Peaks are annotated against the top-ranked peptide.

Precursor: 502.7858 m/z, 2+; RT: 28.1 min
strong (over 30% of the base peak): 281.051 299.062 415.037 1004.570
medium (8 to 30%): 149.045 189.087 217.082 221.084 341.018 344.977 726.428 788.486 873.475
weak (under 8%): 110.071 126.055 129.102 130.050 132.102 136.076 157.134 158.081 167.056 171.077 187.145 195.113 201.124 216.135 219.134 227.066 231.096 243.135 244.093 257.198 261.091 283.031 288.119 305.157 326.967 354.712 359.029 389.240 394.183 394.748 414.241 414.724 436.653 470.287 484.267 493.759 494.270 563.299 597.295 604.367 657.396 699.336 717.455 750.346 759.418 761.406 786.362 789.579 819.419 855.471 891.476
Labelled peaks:
132.102 y1+
389.240 y3+
604.367 y5+
717.455 y6+
788.486 y7+
394.748 y7++
217.082 b2+
288.119 b3+
873.475 b8+
243.135 y2-H2O+
189.087 a2+
494.270 prec-NH3++
1004.570 prec+
Best hit: SEALSKKEL, 0.99
Modifications: none
Molecular formula: C43H77N11O16
Theoretical neutral mass: 1003.5550 Da
Explained intensity: 24%
Bonds covered: 5 of 8
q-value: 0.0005
Protein match: Eukaryotic translation initiation factor 4 gamma 3 (EIF4G3, O43432)
Taxon: Homo sapiens

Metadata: Sample species: Homo sapiens. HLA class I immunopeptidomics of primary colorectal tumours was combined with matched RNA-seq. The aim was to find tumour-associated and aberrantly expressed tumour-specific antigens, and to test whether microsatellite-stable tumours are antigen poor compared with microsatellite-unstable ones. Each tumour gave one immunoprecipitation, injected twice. Conditions of this sample: material: primary tumor tissue (colon); clinical group: colorectal signet ring cell carcinoma; extract: HLA class I peptides (W6/32 immunoprecipitation). Enzyme field: none; sample not digested. These spectra were measured on Orbitrap Ascend.